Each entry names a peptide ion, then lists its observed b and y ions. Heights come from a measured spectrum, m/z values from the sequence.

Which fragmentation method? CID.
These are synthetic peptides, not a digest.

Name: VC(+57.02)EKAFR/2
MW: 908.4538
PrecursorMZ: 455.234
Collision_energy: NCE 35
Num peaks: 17
175.119 18 y(1)
259.126 3 b(4)²⁺
260.106 17 b(2)
261.163 4 y(4)²⁺
294.644 2 b(5)²⁺
322.187 15 y(2)
325.685 6 y(5)²⁺
368.178 6 b(6)²⁺
389.149 10 b(3)
393.224 38 y(3)
405.700 100 y(6)²⁺
517.244 7 b(4)
521.319 35 y(4)
588.281 8 b(5)
650.362 81 y(5)
735.349 14 b(6)
810.393 6 y(6)

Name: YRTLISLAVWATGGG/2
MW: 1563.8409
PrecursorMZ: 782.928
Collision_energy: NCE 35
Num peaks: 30
291.130 2 y(4)
320.172 4 b(2)
362.167 5 y(5)
421.219 1 b(3)
424.255 1 b(7)²⁺
509.308 1 b(9)²⁺
534.303 3 b(4)
548.246 7 y(6)
602.348 5 b(10)²⁺
637.866 34 b(11)²⁺
647.315 10 y(7)
647.388 10 b(5)
688.390 85 b(12)²⁺
701.396 3 y(14)²⁺
716.901 5 b(13)²⁺
718.352 8 y(8)
734.420 3 b(6)
745.412 100 b(14)²⁺
831.436 3 y(9)
847.504 9 b(7)
918.468 5 y(10)
918.541 5 b(8)
1017.609 11 b(9)
1031.552 3 y(11)
1144.636 1 y(12)
1203.688 24 b(10)
1245.684 2 y(13)
1274.726 35 b(11)
1375.773 10 b(12)
1401.785 1 y(14)

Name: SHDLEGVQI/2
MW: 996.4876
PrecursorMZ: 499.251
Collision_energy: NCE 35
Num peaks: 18
225.098 1 b(2)
227.108 1 b(4)²⁺
260.160 28 y(2)
320.140 1 b(6)²⁺
340.125 1 b(3)
359.229 2 y(3)
369.674 38 b(7)²⁺
416.250 9 y(4)
433.704 100 b(8)²⁺
453.209 6 b(4)
455.735 6 y(8)²⁺
545.293 3 y(5)
582.252 12 b(5)
639.273 5 b(6)
658.377 1 y(6)
738.342 71 b(7)
773.404 1 y(7)
866.400 39 b(8)

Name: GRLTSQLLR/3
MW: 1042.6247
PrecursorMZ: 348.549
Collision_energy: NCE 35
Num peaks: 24
144.605 1 y(2)²⁺
164.111 1 b(3)²⁺
175.119 8 y(1)
201.147 13 y(3)²⁺
214.130 1 b(2)
214.634 4 b(4)²⁺
258.150 11 b(5)²⁺
265.176 20 y(4)²⁺
288.203 56 y(2)
308.692 11 y(5)²⁺
322.180 71 b(6)²⁺
327.214 3 b(3)
359.216 1 y(6)²⁺
378.722 32 b(7)²⁺
401.287 100 y(3)
415.758 1 y(7)²⁺
428.262 13 b(4)
435.264 2 b(8)²⁺
515.294 15 b(5)
529.346 13 y(4)
616.378 2 y(5)
643.352 9 b(6)
717.425 1 y(6)
756.436 1 b(7)

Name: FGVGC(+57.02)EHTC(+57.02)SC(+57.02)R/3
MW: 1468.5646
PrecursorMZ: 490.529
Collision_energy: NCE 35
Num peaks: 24
175.119 1 y(1)
205.097 15 b(2)
291.610 1 y(4)²⁺
304.166 6 b(3)
335.150 1 y(2)
342.134 1 y(5)²⁺
361.187 1 b(4)
394.163 1 b(7)²⁺
410.663 2 y(6)²⁺
422.182 1 y(3)
444.687 1 b(8)²⁺
475.184 3 y(7)²⁺
521.218 1 b(5)
524.702 1 b(9)²⁺
555.200 7 y(8)²⁺
568.218 1 b(10)²⁺
582.212 1 y(4)
583.710 100 y(9)²⁺
633.245 61 y(10)²⁺
661.755 59 y(11)²⁺
683.260 2 y(5)
787.319 1 b(7)
820.319 1 y(6)
949.361 1 y(7)

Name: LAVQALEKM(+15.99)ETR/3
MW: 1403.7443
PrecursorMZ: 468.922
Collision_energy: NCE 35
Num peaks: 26
175.119 1 y(1)
185.128 9 b(2)
203.108 1 y(3)²⁺
276.167 2 y(2)
284.197 1 b(3)
340.673 2 y(5)²⁺
405.195 3 y(6)²⁺
405.209 3 y(3)
412.255 1 b(4)
427.261 1 b(8)²⁺
461.737 3 y(7)²⁺
483.293 1 b(5)
497.255 5 y(8)²⁺
561.285 16 y(9)²⁺
565.300 1 b(10)²⁺
596.377 1 b(6)
610.819 100 y(10)²⁺
615.824 1 b(11)²⁺
646.337 32 y(11)²⁺
680.340 1 y(5)
725.419 1 b(7)
809.382 1 y(6)
853.514 1 b(8)
922.466 1 y(7)
993.503 1 y(8)
1000.550 1 b(9)

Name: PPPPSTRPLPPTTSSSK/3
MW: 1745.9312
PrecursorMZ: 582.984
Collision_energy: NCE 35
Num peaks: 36
195.113 2 b(2)
234.145 1 y(2)
292.166 1 b(3)
305.656 1 y(6)²⁺
321.177 1 y(3)
354.182 1 y(7)²⁺
367.203 2 b(7)²⁺
389.218 1 b(4)
402.709 2 y(8)²⁺
408.209 1 y(4)
459.251 1 y(9)²⁺
472.272 2 b(9)²⁺
476.250 1 b(5)
507.777 1 y(10)²⁺
509.257 1 y(5)
569.324 1 b(11)²⁺
577.298 2 b(6)
610.304 1 y(6)
619.848 1 b(12)²⁺
636.351 1 y(12)²⁺
670.372 1 b(13)²⁺
679.867 2 y(13)²⁺
707.357 1 y(7)
733.399 1 b(7)
757.404 2 b(15)²⁺
776.920 100 y(15)²⁺
800.920 4 b(16)²⁺
804.410 2 y(8)
830.452 1 b(8)
917.494 1 y(9)
943.536 1 b(9)
1014.547 2 y(10)
1040.589 1 b(10)
1170.648 1 y(11)
1358.727 1 y(13)
1455.780 1 y(14)

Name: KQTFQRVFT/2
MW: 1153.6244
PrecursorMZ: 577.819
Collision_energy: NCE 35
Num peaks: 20
253.142 2 b(4)²⁺
257.161 10 b(2)
267.134 14 y(2)
317.171 2 b(5)²⁺
358.208 9 b(3)
366.202 4 y(3)
395.222 11 b(6)²⁺
399.219 7 y(6)²⁺
444.756 23 b(7)²⁺
505.277 80 b(4)
518.290 67 b(8)²⁺
522.303 40 y(4)
633.336 21 b(5)
650.362 17 y(5)
789.437 11 b(6)
797.430 48 y(6)
888.505 12 b(7)
898.478 100 y(7)
1026.537 67 y(8)
1035.573 5 b(8)

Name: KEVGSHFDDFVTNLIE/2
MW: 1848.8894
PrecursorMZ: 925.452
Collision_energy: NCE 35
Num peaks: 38
258.145 1 b(2)
261.145 1 y(2)
357.213 1 b(3)
374.229 1 y(3)
414.235 1 b(4)
488.271 1 y(4)
501.267 1 b(5)
508.228 1 b(9)²⁺
581.762 1 b(10)²⁺
589.319 1 y(5)
631.296 1 b(11)²⁺
638.326 2 b(6)
675.322 1 y(11)²⁺
681.820 1 b(12)²⁺
688.388 2 y(6)
738.841 8 b(13)²⁺
747.349 1 y(13)²⁺
785.394 3 b(7)
795.383 77 b(14)²⁺
835.456 2 y(7)
851.925 100 b(15)²⁺
861.404 1 y(15)²⁺
900.421 3 b(8)
950.483 1 y(8)
1015.448 6 b(9)
1065.510 1 y(9)
1162.516 4 b(10)
1212.578 1 y(10)
1261.585 12 b(11)
1349.637 1 y(11)
1362.632 4 b(12)
1436.669 1 y(12)
1476.675 2 b(13)
1493.691 1 y(13)
1589.759 1 b(14)
1592.759 1 y(14)
1702.844 1 b(15)
1721.802 1 y(15)

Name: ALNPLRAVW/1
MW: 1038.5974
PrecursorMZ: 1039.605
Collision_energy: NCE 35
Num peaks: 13
299.171 1 b(3)
304.166 1 y(2)
375.203 1 y(3)
396.224 6 b(4)
509.308 8 b(5)
531.304 8 y(4)
644.388 4 y(5)
665.409 74 b(6)
736.446 45 b(7)
741.441 51 y(6)
835.515 100 b(8)
855.484 10 y(7)
968.568 3 y(8)

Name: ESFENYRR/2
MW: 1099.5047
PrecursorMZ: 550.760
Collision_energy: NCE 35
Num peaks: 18
175.119 9 y(1)
217.082 1 b(2)
304.667 27 y(4)²⁺
331.220 2 y(2)
364.150 1 b(3)
369.188 3 y(5)²⁺
442.722 10 y(6)²⁺
463.704 1 b(7)²⁺
486.238 100 y(7)²⁺
493.193 2 b(4)
494.283 3 y(3)
607.236 1 b(5)
608.326 7 y(4)
737.369 2 y(5)
770.299 1 b(6)
884.437 1 y(6)
926.400 20 b(7)
971.469 1 y(7)

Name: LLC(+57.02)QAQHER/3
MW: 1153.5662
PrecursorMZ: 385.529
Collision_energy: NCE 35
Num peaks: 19
175.119 1 y(1)
221.114 1 y(3)²⁺
227.175 9 b(2)
285.143 1 y(4)²⁺
304.162 1 y(2)
320.662 1 y(5)²⁺
426.213 1 b(7)²⁺
441.220 1 y(3)
464.706 100 y(7)²⁺
490.735 1 b(8)²⁺
515.265 1 b(4)
521.248 19 y(8)²⁺
569.279 1 y(4)
586.302 1 b(5)
640.316 1 y(5)
714.360 1 b(6)
768.375 1 y(6)
851.419 1 b(7)
928.405 1 y(7)